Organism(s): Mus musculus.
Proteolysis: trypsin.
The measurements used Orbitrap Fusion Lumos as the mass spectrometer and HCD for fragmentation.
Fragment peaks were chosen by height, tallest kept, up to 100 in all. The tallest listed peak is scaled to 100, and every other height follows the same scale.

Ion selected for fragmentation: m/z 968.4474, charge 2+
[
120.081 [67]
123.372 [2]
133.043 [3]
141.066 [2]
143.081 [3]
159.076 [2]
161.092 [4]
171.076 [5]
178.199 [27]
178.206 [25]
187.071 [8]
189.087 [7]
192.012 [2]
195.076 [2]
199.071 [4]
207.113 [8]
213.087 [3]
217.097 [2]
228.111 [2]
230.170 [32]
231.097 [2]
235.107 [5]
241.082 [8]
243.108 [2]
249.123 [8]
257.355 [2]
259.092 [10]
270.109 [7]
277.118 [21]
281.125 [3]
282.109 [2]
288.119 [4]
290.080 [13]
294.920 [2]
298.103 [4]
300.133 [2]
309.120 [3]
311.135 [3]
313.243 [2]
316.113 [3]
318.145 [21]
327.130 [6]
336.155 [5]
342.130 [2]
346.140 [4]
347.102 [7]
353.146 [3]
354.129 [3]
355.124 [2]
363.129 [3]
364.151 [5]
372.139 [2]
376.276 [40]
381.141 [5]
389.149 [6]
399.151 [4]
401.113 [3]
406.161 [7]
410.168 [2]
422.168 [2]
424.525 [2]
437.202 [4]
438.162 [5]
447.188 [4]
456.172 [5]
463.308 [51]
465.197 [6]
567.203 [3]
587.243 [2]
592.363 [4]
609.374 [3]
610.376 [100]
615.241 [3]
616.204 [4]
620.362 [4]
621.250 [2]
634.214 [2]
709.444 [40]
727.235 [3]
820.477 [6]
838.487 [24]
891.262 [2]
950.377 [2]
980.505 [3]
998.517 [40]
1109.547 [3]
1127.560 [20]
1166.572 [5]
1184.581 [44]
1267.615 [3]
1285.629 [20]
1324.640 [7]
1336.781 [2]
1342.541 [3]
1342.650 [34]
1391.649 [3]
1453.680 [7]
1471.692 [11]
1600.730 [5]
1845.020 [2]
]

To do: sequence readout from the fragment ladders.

Charge 2+ and m/z 968.4474 put the neutral mass of the precursor at 1934.880 Da.

The y series is read from the C-terminus and starts from water plus a proton (19.018):
y1 376.276: +357.258 = K(+229.16)
y2 463.308: +87.032 = S
y3 610.376: +147.068 = F
y4 709.444: +99.068 = V
y5 838.487: +129.043 = E
y6 998.517: +160.030 = C(+57.02)
y7 1127.560: +129.043 = E
y8 1184.581: +57.021 = G
y9 1285.629: +101.048 = T
y10 1342.650: +57.021 = G
y11 1471.692: +129.042 = E
y12 1600.730: +129.038 = E
From: last y ion; to: whole peptide (MH+); difference: 335.16 = a gap that this step does not resolve

b series, N-terminal end first, starting from the mass of a proton (1.007):
b2 189.087: +188.080 = a gap (could be G + M, or S + T, in either order)
b3 336.155: +147.068 = F
b4 465.197: +129.042 = E

Sequence with mass gaps: [gap 188.080]FEEGTGEC(+57.02)EVFSK(+229.16).

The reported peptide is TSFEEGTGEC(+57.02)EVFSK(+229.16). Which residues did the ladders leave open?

- TS: calculated 188.080, observed 188.080
The peptide's calculated mass is 1934.877 Da.

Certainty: 99%
Fragment matches: 120.081 Imm-F, 133.043 Imm-C(cam), 141.066 int(GT-H2O), 159.076 int(GT), 161.092 a2, 171.076 b2-H2O, 187.071 int(EG), 189.087 b2, 207.113 int(SF-CO), 217.097 int(SF-H2O), 230.170 tag ion, 231.097 int(EE-CO), 235.107 int(SF), 241.082 int(EE-H2O), 249.123 int(FE-CO), 259.092 int(EE), 270.109 int(EGT-H2O), 277.118 int(FE), 288.119 int(EGT), 290.080 int(EC(+57.02)), 298.103 int(EEG-H2O), 316.113 int(EEG), 318.145 b3-H2O, 336.155 b3, 346.140 int(SFE-H2O), 347.102 int(GEC(+57.02)), 364.151 int(SFE), 376.276 y1, 389.149 int(C(+57.02)EV), 406.161 int(FEE), 437.202 a4, 447.188 b4-H2O, 463.308 y2, 465.197 b4, 592.363 y3-H2O, 610.376 y3, 709.444 y4, 820.477 y5-H2O, 838.487 y5, 980.505 y6-H2O, 998.517 y6, 1109.547 y7-H2O, 1127.560 y7, 1166.572 y8-H2O, 1184.581 y8, 1267.615 y9-H2O, 1285.629 y9, 1324.640 y10-H2O, 1342.650 y10, 1453.680 y11-H2O, 1471.692 y11, 1600.730 y12